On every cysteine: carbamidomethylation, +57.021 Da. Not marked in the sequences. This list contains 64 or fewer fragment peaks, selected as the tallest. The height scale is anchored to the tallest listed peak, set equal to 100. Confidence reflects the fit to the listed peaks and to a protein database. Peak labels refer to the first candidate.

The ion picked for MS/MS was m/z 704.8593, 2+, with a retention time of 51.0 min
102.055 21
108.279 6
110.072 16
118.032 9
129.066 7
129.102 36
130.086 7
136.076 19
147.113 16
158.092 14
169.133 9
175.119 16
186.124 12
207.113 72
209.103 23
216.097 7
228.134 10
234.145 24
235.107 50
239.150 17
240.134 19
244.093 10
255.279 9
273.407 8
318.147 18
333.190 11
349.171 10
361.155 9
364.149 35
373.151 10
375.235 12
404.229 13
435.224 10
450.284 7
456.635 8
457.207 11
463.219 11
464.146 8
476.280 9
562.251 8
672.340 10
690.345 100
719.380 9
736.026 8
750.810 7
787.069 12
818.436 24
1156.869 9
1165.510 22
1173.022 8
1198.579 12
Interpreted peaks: 147.113 -> y1 +K, 234.145 -> y2 +S, 349.171 -> y3 +D, 690.345 -> y6 +PPF, 818.436 -> y7 +K, 235.107 -> b2 +SF, 364.149 -> b3 +E, 463.219 -> b4 +V, 719.380 -> b6 +QK, 129.102 -> y1-H2O, 130.086 -> y1-NH3, 672.340 -> y6-H2O, 207.113 -> a2, 435.224 -> a4, 228.134 -> int(VQ), 457.207 -> int(PPFD), 102.055 -> imm. E
Peptide: SFEVQKPPFDSK
P(correct): 99%
Other contenders: nothing close
Chemical formula: C65H97N15O20
Theoretical neutral mass: 1407.7034 Da
Explained intensity: 54%
Cleavages seen: 8 of 11
Observed mass: 1407.704 Da

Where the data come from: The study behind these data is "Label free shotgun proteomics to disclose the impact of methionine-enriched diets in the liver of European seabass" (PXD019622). In terms of species, the sample is from Dicentrarchus labrax. Experimental condition: material: liver; time: 85 days of feeding. The sample was digested using trypsin. Instrument for these spectra: Q Exactive.